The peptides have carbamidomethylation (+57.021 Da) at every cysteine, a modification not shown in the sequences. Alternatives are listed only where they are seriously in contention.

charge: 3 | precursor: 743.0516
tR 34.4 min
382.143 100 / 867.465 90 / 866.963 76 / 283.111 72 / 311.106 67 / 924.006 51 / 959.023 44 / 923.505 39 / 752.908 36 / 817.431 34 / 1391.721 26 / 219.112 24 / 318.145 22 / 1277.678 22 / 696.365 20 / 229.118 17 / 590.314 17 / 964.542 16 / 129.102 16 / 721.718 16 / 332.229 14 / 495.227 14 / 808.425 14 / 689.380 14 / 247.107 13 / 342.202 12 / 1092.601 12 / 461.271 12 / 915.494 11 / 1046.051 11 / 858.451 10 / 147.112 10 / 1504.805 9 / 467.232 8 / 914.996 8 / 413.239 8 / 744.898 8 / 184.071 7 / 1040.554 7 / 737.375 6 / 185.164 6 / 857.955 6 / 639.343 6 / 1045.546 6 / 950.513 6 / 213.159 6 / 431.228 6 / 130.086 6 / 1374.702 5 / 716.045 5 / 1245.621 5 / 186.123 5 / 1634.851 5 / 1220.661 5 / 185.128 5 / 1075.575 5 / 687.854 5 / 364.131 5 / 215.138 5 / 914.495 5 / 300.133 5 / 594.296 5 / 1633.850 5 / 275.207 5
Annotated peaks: y1 +K 147.112, y2 +K 275.207, y3 +G 332.229, y4 +E 461.271, y5 +E 590.314, y6 +V 689.380, y8 +FK 964.542, y9 +Q 1092.601, y10 +Q 1220.661, y11 +G 1277.678, y11^2 639.343, y12 +N 1391.721, y12^2 696.365, y13 +I 1504.805, y13^2 752.908, y14 +E 1633.850, y14^2 817.431, y15^2 +V 866.963, y16^2 +I 923.505, y17^2 +A 959.023, y18^2 +Y 1040.554, b2 +M(+15.99)Y 311.106, b3 +A 382.143, b4 +I 495.227, b5 +V 594.296, y1-H2O 129.102, y1-NH3 130.086, y9-NH3 1075.575, y12-NH3 1374.702, y12-NH3^2 687.854, y14-H2O^2 808.425, y15-H2O^2 857.955, y15-NH3^2 858.451, y16-H2O^2 914.495, y16-NH3^2 914.996, y17-NH3^2 950.513, b2-CH4SO 247.107, b3-CH4SO 318.145, b3-H2O 364.131, b4-CH4SO 431.228, a2 283.111, a4 467.232, p-CH4SO^3 721.718, p-NH3^3 737.375, int. AI 185.128, int. IV-CO 185.164, int. GK 186.123, int. IV 213.159, int. VE 229.118, int. IVE 342.202, int. AIVE 413.239, y15^2 isotope 867.465, y16-NH3^2 isotope 915.494, y16^2 isotope 924.006, y14 isotope 1634.851
Candidate: M(+15.99)YAIVEINGQQFKVEEGKK (near certain)
Modified residues: oxidation on M1; Chemical formula: C99H159N25O31S; Monoisotopic mass: 2226.1355 Da; Explained intensity: 93%; Bonds covered: 17 of 18; Protein match: Large ribosomal subunit protein bL21 (rplU, A0A0T7ANU1); Species: Prevotella intermedia; Neutral mass: 2226.133 Da

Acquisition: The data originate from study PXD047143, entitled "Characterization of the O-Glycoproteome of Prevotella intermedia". The analysed material came from Prevotella intermedia ATCC 25611 = DSM 20706. Sample conditions: strain: ATCC 25611. Digestion protease: trypsin. Instrument used: Orbitrap Fusion Lumos.